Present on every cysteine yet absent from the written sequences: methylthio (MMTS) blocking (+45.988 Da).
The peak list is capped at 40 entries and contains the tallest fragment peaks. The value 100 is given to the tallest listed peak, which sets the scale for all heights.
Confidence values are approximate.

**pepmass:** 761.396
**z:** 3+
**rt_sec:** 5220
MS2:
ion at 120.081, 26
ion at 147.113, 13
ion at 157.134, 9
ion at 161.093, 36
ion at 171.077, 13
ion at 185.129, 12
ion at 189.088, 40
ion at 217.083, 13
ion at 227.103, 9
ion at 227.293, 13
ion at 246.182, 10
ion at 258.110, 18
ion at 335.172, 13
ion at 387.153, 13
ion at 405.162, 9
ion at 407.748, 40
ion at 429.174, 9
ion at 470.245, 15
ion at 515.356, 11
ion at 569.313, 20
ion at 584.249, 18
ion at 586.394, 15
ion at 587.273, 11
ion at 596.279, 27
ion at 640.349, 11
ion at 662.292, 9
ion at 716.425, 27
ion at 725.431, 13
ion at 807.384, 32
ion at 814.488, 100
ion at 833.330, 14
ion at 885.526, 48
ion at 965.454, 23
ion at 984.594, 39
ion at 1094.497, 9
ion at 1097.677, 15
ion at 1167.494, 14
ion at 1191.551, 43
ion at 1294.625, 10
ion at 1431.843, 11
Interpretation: TSSETSSH[Oxidation]PPGTIVAPMAGLVVK (70%)
Measured neutral mass: 2281.166 Da
Peak annotations:
147.113,y1
246.182,y2
515.356,y5
586.394,y6
814.488,y8
407.748,y8 2+
885.526,y9
984.594,y10
1097.677,y11
725.431,y15 2+
189.088,b2
405.162,b4
833.330,b8
1431.843,y15-H2O
716.425,y15-H2O 2+
171.077,b2-H2O
258.110,b3-H2O
387.153,b4-H2O
1167.494,b12-H2O
584.249,b12-H2O 2+
161.093,a2
217.083,int. SE
429.174,int. TSSH[Oxidation]
470.245,int. PMAGL
569.313,int. PMAGLV

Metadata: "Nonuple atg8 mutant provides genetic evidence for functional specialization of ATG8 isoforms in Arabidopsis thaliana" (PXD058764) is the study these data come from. The sample derives from Arabidopsis thaliana. Recorded for this sample: strain: Col-0; material: seedlings, 7-day-old; extract: streptavidin pull-down of biotinylated proteins, on-bead trypsin digest. Enzyme used for proteolysis: trypsin. MS2 spectra: HCD, acquired on Orbitrap Exploris 480.